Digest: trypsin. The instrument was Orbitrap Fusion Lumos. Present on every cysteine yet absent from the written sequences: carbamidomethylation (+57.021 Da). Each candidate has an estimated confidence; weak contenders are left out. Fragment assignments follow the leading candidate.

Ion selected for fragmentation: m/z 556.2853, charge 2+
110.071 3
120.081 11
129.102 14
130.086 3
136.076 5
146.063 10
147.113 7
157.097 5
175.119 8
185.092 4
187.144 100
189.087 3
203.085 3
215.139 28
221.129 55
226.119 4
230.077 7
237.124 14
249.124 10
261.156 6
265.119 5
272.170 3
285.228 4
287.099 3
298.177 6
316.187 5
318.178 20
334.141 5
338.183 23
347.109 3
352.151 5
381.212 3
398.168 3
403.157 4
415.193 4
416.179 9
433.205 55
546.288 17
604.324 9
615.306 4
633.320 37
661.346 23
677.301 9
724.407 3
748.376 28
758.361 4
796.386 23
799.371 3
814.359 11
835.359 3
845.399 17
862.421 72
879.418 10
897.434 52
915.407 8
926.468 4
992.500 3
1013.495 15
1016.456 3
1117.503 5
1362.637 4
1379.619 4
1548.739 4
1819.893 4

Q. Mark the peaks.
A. y1-H2O = 129.10, y1-NH3 = 130.09, Imm-Y = 136.08, y1 = 147.11, a2 = 187.14, b2 = 215.14, int(TY-CO) = 237.12, y2 = 261.16, int(TY) = 265.12, int(N[+0.9840]GN) = 287.10, b3-H2O = 298.18, b3 = 316.19, y3 = 318.18, int(TYS-H2O) = 334.14, int(TYS) = 352.15, y4-H2O = 415.19, y4-NH3 = 416.18, y4 = 433.21, y5 = 546.29, y6-H2O = 615.31, y6 = 633.32, y7 = 796.39, y8-H2O = 879.42, y8 = 897.43, y9-H2O = 992.50

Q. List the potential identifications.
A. TLTYSIN[+0.9840]GNK
Est. probability: 99%

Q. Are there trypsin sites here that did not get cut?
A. None present.

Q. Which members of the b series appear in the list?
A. b2 and b3.